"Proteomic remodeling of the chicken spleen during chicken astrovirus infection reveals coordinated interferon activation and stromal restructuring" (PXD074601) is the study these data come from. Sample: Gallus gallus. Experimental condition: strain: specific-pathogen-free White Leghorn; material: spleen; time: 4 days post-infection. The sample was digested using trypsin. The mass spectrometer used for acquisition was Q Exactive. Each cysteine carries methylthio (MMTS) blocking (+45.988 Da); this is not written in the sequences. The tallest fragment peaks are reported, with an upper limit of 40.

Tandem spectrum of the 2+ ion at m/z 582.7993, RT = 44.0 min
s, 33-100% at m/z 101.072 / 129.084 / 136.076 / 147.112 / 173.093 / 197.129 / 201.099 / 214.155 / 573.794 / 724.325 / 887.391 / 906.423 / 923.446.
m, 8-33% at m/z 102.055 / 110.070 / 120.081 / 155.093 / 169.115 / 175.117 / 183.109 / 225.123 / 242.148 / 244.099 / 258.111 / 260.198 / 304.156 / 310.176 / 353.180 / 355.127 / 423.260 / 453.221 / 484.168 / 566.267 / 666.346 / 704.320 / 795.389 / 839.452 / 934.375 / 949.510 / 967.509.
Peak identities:
a1: 101.072
imm. E: 102.055
imm. Y: 136.076
y1: 147.112
a2: 214.155
b2-17: 225.123
b2: 242.148
y2: 260.198
b3-17: 353.180
y3: 423.260
y7-18^2+: 453.221
prec-18^2+: 573.794
y5: 666.346
b6-18: 724.325
y6: 795.389
b7-18: 887.391
y7-17: 906.423
y7: 923.446
Peptide: QIQENEYIK
Probability correct: 99%
Mods: none
Calculated monoisotopic mass: 1163.5823 Da
Intensity explained: 50%
Bonds covered: 6 of 8
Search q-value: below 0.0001